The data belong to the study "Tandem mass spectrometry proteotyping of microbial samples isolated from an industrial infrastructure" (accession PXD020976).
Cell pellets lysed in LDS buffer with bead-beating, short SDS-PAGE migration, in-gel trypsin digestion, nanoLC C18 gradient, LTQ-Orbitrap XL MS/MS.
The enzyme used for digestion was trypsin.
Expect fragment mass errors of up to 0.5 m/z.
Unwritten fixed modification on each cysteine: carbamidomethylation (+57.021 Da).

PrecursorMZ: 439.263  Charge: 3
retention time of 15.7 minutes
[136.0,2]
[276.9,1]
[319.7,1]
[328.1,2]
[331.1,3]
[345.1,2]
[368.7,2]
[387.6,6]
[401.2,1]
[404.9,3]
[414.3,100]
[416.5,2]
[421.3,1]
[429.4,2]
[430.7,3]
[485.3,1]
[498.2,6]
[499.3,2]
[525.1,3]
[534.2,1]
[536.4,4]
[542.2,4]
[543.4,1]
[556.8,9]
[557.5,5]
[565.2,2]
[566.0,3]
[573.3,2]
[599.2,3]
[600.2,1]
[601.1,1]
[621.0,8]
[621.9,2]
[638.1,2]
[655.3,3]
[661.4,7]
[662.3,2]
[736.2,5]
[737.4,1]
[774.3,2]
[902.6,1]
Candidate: RVEIYLKPIQG
Confidence in the match: secure
PTMs: none
Elemental formula: C61H102N16O16
Theoretical neutral mass: 1314.7660 Da
Intensity explained: 72%
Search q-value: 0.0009
Residues the ladder does not order: R1-I4, K7-I9
Peak labels:
542.2,y(5)+
655.3,y(6)+
498.2,b(4)+
661.4,b(5)+
331.1,b(5)++
774.3,b(6)+
387.6,b(6)++
556.8,b(9)++
621.0,b(10)++
414.3,y(4)+ or b(10)+++
136.0,imm. Y
499.3,b(4)+ isotope
543.4,y(5)+ isotope
662.3,b(5)+ isotope